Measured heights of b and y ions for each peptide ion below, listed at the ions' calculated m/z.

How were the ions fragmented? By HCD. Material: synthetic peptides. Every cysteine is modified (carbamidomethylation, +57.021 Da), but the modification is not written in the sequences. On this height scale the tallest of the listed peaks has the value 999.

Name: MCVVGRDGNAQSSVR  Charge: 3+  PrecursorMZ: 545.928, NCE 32
175.119	70	y1
292.078	200	b2
391.147	50	b3
448.251	80	y4
573.784	260	y11 2+
576.310	40	y5
623.318	569	y12 2+
647.347	60	y6
672.853	999	y13 2+
703.338	10	b6
752.868	500	y14 2+
818.411	30	y8
933.438	20	y9

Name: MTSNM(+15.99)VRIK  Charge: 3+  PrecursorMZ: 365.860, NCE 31
147.113	420	y1
233.095	130	b2
260.197	190	y2
331.705	140	y5 2+
388.726	430	y6 2+
416.298	689	y3
432.242	589	y7 2+
482.766	260	y8 2+
515.366	999	y4
662.402	569	y5
776.445	460	y6
863.477	160	y7

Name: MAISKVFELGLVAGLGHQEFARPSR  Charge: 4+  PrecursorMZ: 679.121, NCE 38
175.119	370	y1
203.085	130	b2
316.169	100	b3
359.204	160	y3
376.528	40	y9 3+
403.201	40	b4
475.916	50	y13 3+
495.759	50	y8 2+
508.939	60	y14 3+
564.289	100	y9 2+
592.800	310	y10 2+
630.364	80	b6
649.342	90	y11 2+
677.852	579	y12 2+
713.371	999	y13 2+
733.410	90	y6
762.905	430	y14 2+
777.433	50	b7
819.447	60	y15 2+
847.958	230	y16 2+
904.500	100	y17 2+
906.475	70	b8
969.021	50	y18 2+
990.512	50	y8
1042.555	140	y19 2+
1076.581	130	b10
1092.090	40	y20 2+
1189.665	60	b11

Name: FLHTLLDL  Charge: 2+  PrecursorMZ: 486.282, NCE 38
132.102	186	y1
247.129	476	y2
261.160	325	b2
306.679	81	b5 2+
398.219	453	b3
499.266	441	b4
612.350	999	b5
725.434	372	b6

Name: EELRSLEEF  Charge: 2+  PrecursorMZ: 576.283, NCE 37
166.086	999	y1
259.092	130	b2
528.278	100	b4
615.310	110	b5
728.394	280	b6
780.389	70	y6
857.436	689	b7
893.473	160	y7
986.479	310	b8
1022.515	40	y8

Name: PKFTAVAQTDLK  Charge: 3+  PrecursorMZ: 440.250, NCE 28
147.113	380	y1
226.155	130	b2
260.197	480	y2
273.158	40	b5 2+
302.669	50	y5 2+
322.692	80	b6 2+
338.187	80	y6 2+
358.211	20	b7 2+
373.223	50	b3
375.224	100	y3
387.721	40	y7 2+
422.240	80	b8 2+
472.764	30	b9 2+
474.271	40	b4
476.271	480	y4
545.308	390	b5
604.330	440	y5
611.346	30	y11 2+
644.377	180	b6
675.367	999	y6
715.414	100	b7
774.436	120	y7

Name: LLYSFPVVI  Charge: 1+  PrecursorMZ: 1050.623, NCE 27
227.175	140	b2
231.170	160	y2
390.239	60	b3
427.292	999	y4
477.271	60	b4
574.360	130	y5
624.339	90	b5
661.392	40	y6
820.460	50	b7
919.529	70	b8

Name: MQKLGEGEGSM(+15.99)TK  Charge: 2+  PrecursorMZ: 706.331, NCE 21
260.106	635	b2
388.201	437	b3
501.285	624	b4
539.249	219	y5
558.307	83	b5
576.782	999	y11 2+
640.811	229	y12 2+
687.349	375	b6
725.313	479	y7
854.356	94	y8
873.413	166	b8
911.378	989	y9
1024.462	937	y10
1152.557	458	y11

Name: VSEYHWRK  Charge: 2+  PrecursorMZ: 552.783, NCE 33
147.113	110	y1
187.108	180	b2
303.214	140	y2
313.680	270	y4 2+
316.150	80	b3
395.211	390	y5 2+
459.733	200	y6 2+
479.214	10	b4
479.730	80	b7 2+
489.293	559	y3
503.249	999	y7 2+
616.273	70	b5
626.352	699	y4
789.415	559	y5
918.458	400	y6
958.453	30	b7
1005.490	559	y7